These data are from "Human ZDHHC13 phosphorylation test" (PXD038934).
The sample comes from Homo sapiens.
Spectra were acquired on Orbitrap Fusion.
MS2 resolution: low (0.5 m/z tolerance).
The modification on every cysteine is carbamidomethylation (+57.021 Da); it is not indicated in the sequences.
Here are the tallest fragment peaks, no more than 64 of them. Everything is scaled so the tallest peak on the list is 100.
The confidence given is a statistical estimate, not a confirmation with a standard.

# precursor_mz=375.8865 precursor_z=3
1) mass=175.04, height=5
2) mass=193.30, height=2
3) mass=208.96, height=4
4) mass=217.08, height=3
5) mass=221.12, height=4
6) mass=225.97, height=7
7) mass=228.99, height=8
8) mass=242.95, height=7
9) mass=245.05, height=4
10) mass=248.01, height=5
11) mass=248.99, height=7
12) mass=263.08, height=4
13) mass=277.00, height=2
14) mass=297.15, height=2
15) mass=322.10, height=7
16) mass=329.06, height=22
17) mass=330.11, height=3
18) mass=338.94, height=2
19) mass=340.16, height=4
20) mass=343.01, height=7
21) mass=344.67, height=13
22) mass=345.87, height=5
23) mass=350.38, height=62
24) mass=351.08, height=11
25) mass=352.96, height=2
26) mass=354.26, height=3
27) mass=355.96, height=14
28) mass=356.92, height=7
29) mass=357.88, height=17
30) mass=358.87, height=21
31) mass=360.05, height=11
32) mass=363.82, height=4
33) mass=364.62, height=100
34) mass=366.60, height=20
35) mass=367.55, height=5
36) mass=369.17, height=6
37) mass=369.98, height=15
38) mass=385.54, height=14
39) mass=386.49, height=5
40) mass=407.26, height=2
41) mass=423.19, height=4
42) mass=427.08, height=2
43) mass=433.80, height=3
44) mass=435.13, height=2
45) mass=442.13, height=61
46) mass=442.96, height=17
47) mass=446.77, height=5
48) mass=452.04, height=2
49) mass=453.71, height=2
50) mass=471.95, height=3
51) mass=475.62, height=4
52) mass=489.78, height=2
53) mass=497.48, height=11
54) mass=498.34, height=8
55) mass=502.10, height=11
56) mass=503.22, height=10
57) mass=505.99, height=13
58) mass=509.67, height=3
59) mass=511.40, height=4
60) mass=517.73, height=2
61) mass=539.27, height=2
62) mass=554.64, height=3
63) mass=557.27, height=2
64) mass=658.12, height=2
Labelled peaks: 329.06 (y_5 2+), 369.98 (prec-H2O 3+), 385.54 (y_6 2+), 407.26 (y_3), 442.13 (y_7 2+)
What it could be: {"NQLIIHM[Oxidation]LK": "very high, 99%"}
PTMs: oxidation on M7
Molecular formula: C50H88N14O13S
Matched intensity: 18%
Neutral mass: 1124.638 Da